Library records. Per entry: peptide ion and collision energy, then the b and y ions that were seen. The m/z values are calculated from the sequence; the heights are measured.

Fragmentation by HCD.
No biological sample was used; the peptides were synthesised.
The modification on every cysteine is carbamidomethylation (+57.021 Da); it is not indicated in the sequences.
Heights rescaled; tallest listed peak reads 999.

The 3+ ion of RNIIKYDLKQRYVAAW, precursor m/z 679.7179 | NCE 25
(917.028 m/z, 999) (b15^2)
(205.097 m/z, 611) (y1)
(903.505 m/z, 462) (b7)
(567.825 m/z, 433) (y9^2)
(881.510 m/z, 433) (b14^2)
(276.134 m/z, 298) (y2)
(572.846 m/z, 254) (b9^2)
(845.991 m/z, 224) (b13^2)
(452.256 m/z, 194) (b7^2)
(893.463 m/z, 194) (y7)
(497.319 m/z, 119) (b4)
(508.798 m/z, 75) (b8^2)
(511.283 m/z, 75) (y8^2)
(796.457 m/z, 75) (b12^2)
(1021.558 m/z, 75) (y8)
(636.875 m/z, 60) (b10^2)
(765.404 m/z, 60) (y6)
(1134.642 m/z, 60) (y9)
(347.171 m/z, 45) (y3)
(394.742 m/z, 45) (b6^2)
(706.870 m/z, 45) (y11^2)
(714.925 m/z, 45) (b11^2)
(788.478 m/z, 45) (b6)
(1016.589 m/z, 30) (b8)
(1249.669 m/z, 30) (y10)
(384.235 m/z, 15) (b3)
(941.023 m/z, 15) (y15^2)

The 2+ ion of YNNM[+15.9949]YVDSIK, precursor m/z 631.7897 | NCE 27
(985.466 m/z, 999) (y8)
(278.114 m/z, 793) (b2)
(724.388 m/z, 608) (y6)
(462.256 m/z, 543) (y4)
(493.237 m/z, 456) (y8^2)
(550.258 m/z, 445) (y9^2)
(561.324 m/z, 358) (y5)
(347.229 m/z, 337) (y3)
(147.113 m/z, 315) (y1)
(871.423 m/z, 315) (y7)
(1099.509 m/z, 239) (y9)
(539.192 m/z, 185) (b4)
(392.156 m/z, 174) (b3)
(260.197 m/z, 76) (y2)
(702.255 m/z, 54) (b5)
(801.324 m/z, 54) (b6)
(916.351 m/z, 54) (b7)
(436.215 m/z, 43) (y7^2)
(1003.383 m/z, 22) (b8)
(1116.467 m/z, 22) (b9)

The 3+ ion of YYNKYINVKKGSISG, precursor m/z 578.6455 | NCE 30
(704.401 m/z, 999) (y13^2)
(786.433 m/z, 739) (b13^2)
(163.071 m/z, 662) (y2)
(785.933 m/z, 456) (y14^2)
(327.134 m/z, 250) (b2)
(647.380 m/z, 250) (y12^2)
(676.399 m/z, 239) (y7)
(583.332 m/z, 185) (y11^2)
(548.304 m/z, 152) (y6)
(569.272 m/z, 119) (b4)
(889.510 m/z, 119) (y9)
(732.335 m/z, 109) (b5)
(729.891 m/z, 87) (b12^2)
(1165.658 m/z, 87) (y11)
(775.467 m/z, 76) (y8)
(845.419 m/z, 76) (b6)
(445.259 m/z, 65) (y9^2)
(959.462 m/z, 65) (b7)
(1002.594 m/z, 65) (y10)
(441.177 m/z, 54) (b3)
(480.235 m/z, 54) (b7^2)
(501.801 m/z, 54) (y10^2)
(657.864 m/z, 54) (b10^2)
(388.237 m/z, 33) (y8^2)
(686.375 m/z, 33) (b11^2)
(1058.531 m/z, 33) (b8)
(1186.625 m/z, 22) (b9)
(276.155 m/z, 11) (y3)

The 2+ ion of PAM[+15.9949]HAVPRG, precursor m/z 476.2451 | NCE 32
(499.299 m/z, 999) (y5)
(636.358 m/z, 909) (y6)
(318.682 m/z, 549) (y6^2)
(169.097 m/z, 360) (b2)
(329.193 m/z, 360) (y3)
(428.262 m/z, 350) (y4)
(392.200 m/z, 300) (y7^2)
(316.133 m/z, 290) (b3)
(427.719 m/z, 220) (y8^2)
(783.393 m/z, 90) (y7)
(854.430 m/z, 90) (y8)
(524.229 m/z, 80) (b5)
(623.297 m/z, 70) (b6)
(453.191 m/z, 50) (b4)
(232.140 m/z, 20) (y2)

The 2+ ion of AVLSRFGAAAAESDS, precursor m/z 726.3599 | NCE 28
(944.531 m/z, 999) (b10)
(1015.568 m/z, 819) (b11)
(1144.611 m/z, 729) (b12)
(873.494 m/z, 659) (b9)
(472.769 m/z, 639) (b10^2)
(308.109 m/z, 519) (y3)
(171.113 m/z, 500) (b2)
(221.077 m/z, 450) (y2)
(802.457 m/z, 390) (b8)
(508.288 m/z, 350) (b11^2)
(437.251 m/z, 330) (b9^2)
(527.330 m/z, 290) (b5)
(508.189 m/z, 250) (y5)
(437.151 m/z, 240) (y4)
(1168.523 m/z, 210) (y12)
(1281.607 m/z, 180) (y13)
(572.809 m/z, 160) (b12^2)
(1231.643 m/z, 150) (b13)
(731.420 m/z, 140) (b7)
(106.050 m/z, 130) (y1)
(284.197 m/z, 130) (b3)
(674.398 m/z, 130) (b6)
(579.226 m/z, 110) (y6)
(616.325 m/z, 70) (b13^2)
(650.263 m/z, 70) (y7)
(1081.491 m/z, 50) (y11)
(371.229 m/z, 40) (b4)
(401.732 m/z, 40) (b8^2)
(641.307 m/z, 40) (y13^2)
(673.839 m/z, 30) (b14^2)
(925.390 m/z, 30) (y10)
(721.300 m/z, 20) (y8)
(778.321 m/z, 20) (y9)

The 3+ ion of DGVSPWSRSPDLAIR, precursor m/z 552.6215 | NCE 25
(692.870 m/z, 999) (y12^2)
(649.354 m/z, 739) (y11^2)
(272.124 m/z, 130) (b3)
(359.156 m/z, 80) (b4)
(600.828 m/z, 80) (y10^2)
(742.404 m/z, 50) (y13^2)
(173.056 m/z, 40) (b2)
(472.324 m/z, 40) (y4)
(507.788 m/z, 40) (y9^2)
(464.272 m/z, 10) (y8^2)
(684.404 m/z, 10) (y6)

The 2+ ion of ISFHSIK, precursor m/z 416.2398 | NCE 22
(718.388 m/z, 999) (y6)
(631.356 m/z, 490) (y5)
(359.698 m/z, 240) (y6^2)
(201.123 m/z, 200) (b2)
(316.182 m/z, 140) (y5^2)
(484.288 m/z, 110) (y4)
(147.113 m/z, 90) (y1)
(347.229 m/z, 70) (y3)
(685.367 m/z, 60) (b6)
(572.283 m/z, 50) (b5)
(485.251 m/z, 30) (b4)

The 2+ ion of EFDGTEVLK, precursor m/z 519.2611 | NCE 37
(761.404 m/z, 999) (y7)
(147.113 m/z, 979) (y1)
(646.377 m/z, 819) (y6)
(260.197 m/z, 809) (y2)
(359.265 m/z, 390) (y3)
(488.308 m/z, 320) (y4)
(589.356 m/z, 260) (y5)
(908.472 m/z, 60) (y8)
(277.118 m/z, 50) (b2)

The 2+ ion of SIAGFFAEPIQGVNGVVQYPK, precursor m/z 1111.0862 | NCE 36
(244.166 m/z, 999) (y2)
(634.356 m/z, 500) (y5)
(407.229 m/z, 490) (y3)
(201.123 m/z, 370) (b2)
(1398.774 m/z, 330) (y13)
(535.287 m/z, 290) (y4)
(1060.579 m/z, 280) (y10)
(329.182 m/z, 250) (b4)
(790.446 m/z, 240) (y7)
(904.489 m/z, 240) (y8)
(147.113 m/z, 150) (y1)
(272.160 m/z, 140) (b3)
(1188.637 m/z, 90) (y11)
(476.250 m/z, 60) (b5)
(733.424 m/z, 60) (y6)
(975.510 m/z, 60) (y18^2)
(1003.557 m/z, 50) (y9)
(1598.854 m/z, 50) (y15)
(1527.817 m/z, 40) (y14)
(764.412 m/z, 30) (y14^2)
(651.364 m/z, 20) (y12^2)

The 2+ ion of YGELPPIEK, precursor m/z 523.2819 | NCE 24
(583.345 m/z, 999) (y5)
(350.135 m/z, 450) (b3)
(882.493 m/z, 280) (y8)
(696.429 m/z, 230) (y6)
(221.092 m/z, 220) (b2)
(463.219 m/z, 220) (b4)
(825.472 m/z, 150) (y7)
(486.292 m/z, 50) (y4)
(292.176 m/z, 40) (y5^2)
(147.113 m/z, 30) (y1)
(276.155 m/z, 20) (y2)
(560.271 m/z, 20) (b5)
(770.408 m/z, 20) (b7)
(899.451 m/z, 20) (b8)

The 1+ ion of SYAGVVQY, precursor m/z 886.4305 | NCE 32
(379.161 m/z, 999) (b4)
(478.230 m/z, 819) (b5)
(251.103 m/z, 390) (b2)
(310.140 m/z, 340) (y2)
(322.140 m/z, 300) (b3)
(409.208 m/z, 160) (y3)
(577.298 m/z, 140) (b6)
(182.081 m/z, 50) (y1)
(705.357 m/z, 30) (b7)
(636.335 m/z, 20) (y6)

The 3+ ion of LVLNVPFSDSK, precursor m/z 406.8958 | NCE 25
(680.325 m/z, 999) (y6)
(340.666 m/z, 719) (y6^2)
(213.160 m/z, 599) (b2)
(234.145 m/z, 579) (y2)
(440.287 m/z, 559) (b4)
(583.272 m/z, 230) (y5)
(326.244 m/z, 190) (b3)
(147.113 m/z, 170) (y1)
(539.355 m/z, 130) (b5)
(436.204 m/z, 120) (y4)

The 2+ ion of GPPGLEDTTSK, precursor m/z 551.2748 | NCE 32
(947.468 m/z, 999) (y9)
(155.081 m/z, 420) (b2)
(850.415 m/z, 170) (y8)
(474.238 m/z, 110) (y9^2)
(522.764 m/z, 100) (y10^2)
(551.267 m/z, 90) (y5)
(680.310 m/z, 70) (y6)
(436.240 m/z, 60) (y4)
(793.394 m/z, 40) (y7)
(252.134 m/z, 30) (b3)
(234.145 m/z, 20) (y2)
(309.156 m/z, 20) (b4)
(335.193 m/z, 20) (y3)
(397.201 m/z, 20) (y7^2)
(422.240 m/z, 20) (b5)
(147.113 m/z, 10) (y1)